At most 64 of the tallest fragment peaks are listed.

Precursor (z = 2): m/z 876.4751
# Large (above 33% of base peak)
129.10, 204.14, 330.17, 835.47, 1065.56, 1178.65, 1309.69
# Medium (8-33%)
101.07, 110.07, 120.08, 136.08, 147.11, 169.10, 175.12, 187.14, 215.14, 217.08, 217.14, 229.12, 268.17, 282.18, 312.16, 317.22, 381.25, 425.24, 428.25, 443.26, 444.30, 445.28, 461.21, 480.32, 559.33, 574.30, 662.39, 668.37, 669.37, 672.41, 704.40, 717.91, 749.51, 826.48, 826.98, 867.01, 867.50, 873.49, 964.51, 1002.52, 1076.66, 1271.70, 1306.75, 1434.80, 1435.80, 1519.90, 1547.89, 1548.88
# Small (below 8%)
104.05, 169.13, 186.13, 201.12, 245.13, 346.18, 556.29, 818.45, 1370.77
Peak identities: 175.12 [y1] | 444.30 [y4] | 559.33 [y5] | 672.41 [y6] | 835.47 [y7] | 964.51 [y8] | 1065.56 [y9] | 1178.65 [y10] | 1309.69 [y11] | 229.12 [b2] | 330.17 [b3] | 574.30 [b5] | 818.45 [y7-NH3] | 312.16 [b3-H2O] | 425.24 [b4-H2O] | 556.29 [b5-H2O] | 669.37 [b6-H2O] | 201.12 [a2] | 187.14 [int TL-CO] | 215.14 [int TL] | 217.08 [int DT] | 217.14 [int LM-CO] | 245.13 [int LM] | 346.18 [int TLM] | 461.21 [int DTLM] | 104.05 [imm. M] | 136.08 [imm. Y]
Best match: LDTLMLTEYIDGVLR
Reliability: almost certain
Mods: none
Formula: C78H130N18O25S
Theoretical neutral mass: 1750.9175 Da
Precursor error: +10.3 ppm
Bond coverage: 11 of 14
Protein: GAF domain-containing protein (DVU_2487, Q728W5)
Protein positions: 341-355
Observed mass: 1750.936 Da

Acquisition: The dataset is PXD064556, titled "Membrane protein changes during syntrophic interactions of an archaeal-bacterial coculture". The study's record names Nitratidesulfovibrio vulgaris str. Hildenborough and Methanococcus maripaludis S2. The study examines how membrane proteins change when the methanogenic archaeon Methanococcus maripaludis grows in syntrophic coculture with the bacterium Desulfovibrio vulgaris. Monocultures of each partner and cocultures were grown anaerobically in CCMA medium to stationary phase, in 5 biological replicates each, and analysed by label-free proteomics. Recorded for this sample: material: whole cells; medium: CCMA medium, anaerobic, 37 °C; time: stationary phase. Digestion protease: trypsin. The peptide ions were fragmented by HCD; the mass spectrometer was Orbitrap Exploris 480.